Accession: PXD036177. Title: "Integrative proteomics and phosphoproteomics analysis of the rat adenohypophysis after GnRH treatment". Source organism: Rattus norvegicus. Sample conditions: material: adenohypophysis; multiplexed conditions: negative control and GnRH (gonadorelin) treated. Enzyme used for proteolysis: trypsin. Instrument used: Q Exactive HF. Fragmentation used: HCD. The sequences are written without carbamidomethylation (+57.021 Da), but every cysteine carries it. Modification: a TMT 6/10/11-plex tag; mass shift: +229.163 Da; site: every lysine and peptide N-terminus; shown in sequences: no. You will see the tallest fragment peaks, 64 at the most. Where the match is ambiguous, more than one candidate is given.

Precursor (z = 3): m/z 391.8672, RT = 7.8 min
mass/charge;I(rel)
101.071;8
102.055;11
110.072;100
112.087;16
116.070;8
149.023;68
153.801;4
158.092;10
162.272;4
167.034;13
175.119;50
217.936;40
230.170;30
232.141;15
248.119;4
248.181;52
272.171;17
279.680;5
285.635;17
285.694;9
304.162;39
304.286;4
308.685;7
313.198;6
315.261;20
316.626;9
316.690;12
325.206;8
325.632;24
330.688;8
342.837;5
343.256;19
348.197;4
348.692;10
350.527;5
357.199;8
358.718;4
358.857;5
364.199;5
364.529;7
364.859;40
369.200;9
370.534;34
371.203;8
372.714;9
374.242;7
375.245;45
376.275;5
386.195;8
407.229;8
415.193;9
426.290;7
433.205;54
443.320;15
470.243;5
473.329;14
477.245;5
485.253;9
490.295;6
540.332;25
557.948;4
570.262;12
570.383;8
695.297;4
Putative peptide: IM[+15.9949]NHEER
Certainty: near certain, 99%
Monoisotopic mass: 1172.5811 Da
Mass error: -1.1 ppm
Organism: Rattus norvegicus
Order not shown by the fragments: none
Interpreted peaks:
110.072 H immonium
433.205 y3+
175.119 y1+
304.162 y2+
370.534 parent-CH4SO+++
230.170 tag ion
540.332 b3-CH4SO+
315.261 a1+
343.256 b1+
285.635 y4++
112.087 R-NH3 immonium
570.262 y4+
102.055 E immonium
158.092 y1-NH3+
415.193 y3-H2O+
386.195 parent-NH3+++
371.203 b4++
426.290 b2-CH4SO+
490.295 b2+